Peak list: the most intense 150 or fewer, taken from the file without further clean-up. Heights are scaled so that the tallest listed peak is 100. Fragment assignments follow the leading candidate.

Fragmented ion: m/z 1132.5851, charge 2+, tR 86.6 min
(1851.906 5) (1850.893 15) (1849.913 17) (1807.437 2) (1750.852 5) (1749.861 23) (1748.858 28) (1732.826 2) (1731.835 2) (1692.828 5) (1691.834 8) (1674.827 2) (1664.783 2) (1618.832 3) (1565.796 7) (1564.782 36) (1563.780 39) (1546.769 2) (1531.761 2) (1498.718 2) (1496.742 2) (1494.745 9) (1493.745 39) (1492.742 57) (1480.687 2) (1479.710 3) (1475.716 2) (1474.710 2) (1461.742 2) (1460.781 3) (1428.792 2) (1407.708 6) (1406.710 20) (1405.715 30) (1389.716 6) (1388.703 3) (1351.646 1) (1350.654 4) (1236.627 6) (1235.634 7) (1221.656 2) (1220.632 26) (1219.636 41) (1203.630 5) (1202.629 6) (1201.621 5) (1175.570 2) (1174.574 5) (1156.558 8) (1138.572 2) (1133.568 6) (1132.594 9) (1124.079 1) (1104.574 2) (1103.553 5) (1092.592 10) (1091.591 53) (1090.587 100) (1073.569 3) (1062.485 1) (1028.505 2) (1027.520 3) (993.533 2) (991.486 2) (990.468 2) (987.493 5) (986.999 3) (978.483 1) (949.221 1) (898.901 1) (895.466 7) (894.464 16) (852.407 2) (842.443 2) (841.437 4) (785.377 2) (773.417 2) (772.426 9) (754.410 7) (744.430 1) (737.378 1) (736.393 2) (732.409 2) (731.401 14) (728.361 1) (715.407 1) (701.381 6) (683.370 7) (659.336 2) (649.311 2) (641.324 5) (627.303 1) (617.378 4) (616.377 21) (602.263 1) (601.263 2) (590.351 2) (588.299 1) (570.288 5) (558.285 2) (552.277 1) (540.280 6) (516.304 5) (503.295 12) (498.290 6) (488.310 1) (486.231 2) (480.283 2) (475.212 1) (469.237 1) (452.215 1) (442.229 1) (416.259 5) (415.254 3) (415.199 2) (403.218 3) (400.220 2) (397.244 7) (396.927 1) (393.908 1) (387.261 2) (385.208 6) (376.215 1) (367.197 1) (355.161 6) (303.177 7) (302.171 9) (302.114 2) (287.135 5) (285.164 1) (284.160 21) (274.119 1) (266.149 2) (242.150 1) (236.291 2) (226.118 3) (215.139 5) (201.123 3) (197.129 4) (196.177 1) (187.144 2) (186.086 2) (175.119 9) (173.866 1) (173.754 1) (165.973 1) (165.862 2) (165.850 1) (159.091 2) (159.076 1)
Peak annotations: 175.119: y1; 416.259: y3; 503.295: y4; 616.377: y5; 731.401: y6; 894.464: y7; 993.533: y8; 1090.587: y9; 1219.636: y10; 1405.715: y11; 1492.742: y12; 1563.780: y13; 1691.834: y14; 1748.858: y15; 1849.913: y16; 215.139: b2; 302.171: b3; 415.254: b4; 516.304: b5; 701.381: b7; 772.426: b8; 1174.574: b11; 285.164: y2-H2O; 1073.569: y9-NH3; 1201.621: y10-H2O; 1388.703: y11-NH3; 1474.710: y12-H2O; 1475.716: y12-NH3; 1546.769: y13-NH3; 1674.827: y14-NH3; 1731.835: y15-NH3; 197.129: b2-H2O; 284.160: b3-H2O; 397.244: b4-H2O; 498.290: b5-H2O; 683.370: b7-H2O; 754.410: b8-H2O; 841.437: b9-H2O; 1027.520: b10-H2O; 1028.505: b10-NH3; 1156.558: b11-H2O; 187.144: a2; 387.261: a4; 488.310: a5; 1124.079: prec-NH3^2+; 159.076: int(TG); 186.086: int(GQ); 201.123: int(SL); 242.150: int(LQ); 274.119: int(SW); 287.135: int(TGQ); 400.220: int(LTGQ); 403.218: int(TSLT); 588.299: int(PVYDL); 159.091: imm W; 617.378: y5 isotope; 732.409: y6 isotope; 842.443: b9-H2O isotope; 895.466: y7 isotope; 1091.591: y9 isotope; 1092.592: y9 2nd isotope; 1175.570: b11 isotope; 1202.629: y10-H2O isotope; 1203.630: y10-H2O 2nd isotope; 1220.632: y10 isotope; 1406.710: y11 isotope; 1407.708: y11 2nd isotope; 1493.745: y12 isotope; 1494.745: y12 2nd isotope; 1564.782: y13 isotope; 1565.796: y13 2nd isotope; 1692.828: y14 isotope; 1732.826: y15-NH3 isotope; 1749.861: y15 isotope; 1750.852: y15 2nd isotope
Putative peptide: ITSLTGQASWEPVYDLSLQR - 99%
Mods: none | Elemental formula: C101H158N26O33 | Calculated mass: 2263.1485 Da | Explained intensity: 80% | Bonds covered: 17 of 19 | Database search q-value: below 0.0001 | Protein match: Mucoidy inhibitor MuiA family protein (Pden_2776, A1B5R6) | Protein positions: 224-243 | Protein's organism: Paracoccus denitrificans | Neutral mass: 2263.156 Da | Order taken from the database: I1-T2, L18-Q19

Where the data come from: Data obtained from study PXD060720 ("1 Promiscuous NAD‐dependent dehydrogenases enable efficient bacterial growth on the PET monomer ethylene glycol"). Species: Paracoccus denitrificans SD1. Digestion enzyme: trypsin. Fragment spectra were generated by HCD and measured on Orbitrap Exploris 480.